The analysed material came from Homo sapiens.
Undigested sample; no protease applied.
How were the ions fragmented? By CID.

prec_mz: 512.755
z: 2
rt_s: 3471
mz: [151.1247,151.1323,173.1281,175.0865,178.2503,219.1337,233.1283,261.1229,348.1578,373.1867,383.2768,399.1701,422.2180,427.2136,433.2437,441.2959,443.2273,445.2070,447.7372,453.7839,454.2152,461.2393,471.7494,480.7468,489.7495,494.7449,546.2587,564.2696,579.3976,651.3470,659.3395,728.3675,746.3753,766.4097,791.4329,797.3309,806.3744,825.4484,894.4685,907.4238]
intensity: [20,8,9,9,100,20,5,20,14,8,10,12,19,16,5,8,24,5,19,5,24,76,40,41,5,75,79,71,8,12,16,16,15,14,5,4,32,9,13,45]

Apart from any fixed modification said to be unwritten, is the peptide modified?
Yes, it bears oxidation on M7.

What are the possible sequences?
YPSLPTM[Oxidation]TV
Est. probability: 98%

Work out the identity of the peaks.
{"y2+ +TV": 219.1337, "y5+ +PTM[Oxidation]": 564.2696, "b2+ +YP": 261.1229, "b3+ +S": 348.1578, "b4+ +L": 461.2393, "b6+ +PT": 659.3395, "b7+ +M[Oxidation]": 806.3744, "b8+ +T": 907.4238, "y5-H2O+": 546.2587, "y7-H2O+": 746.3753, "b4-H2O+": 443.2273, "a2+": 233.1283, "a4+": 433.2437}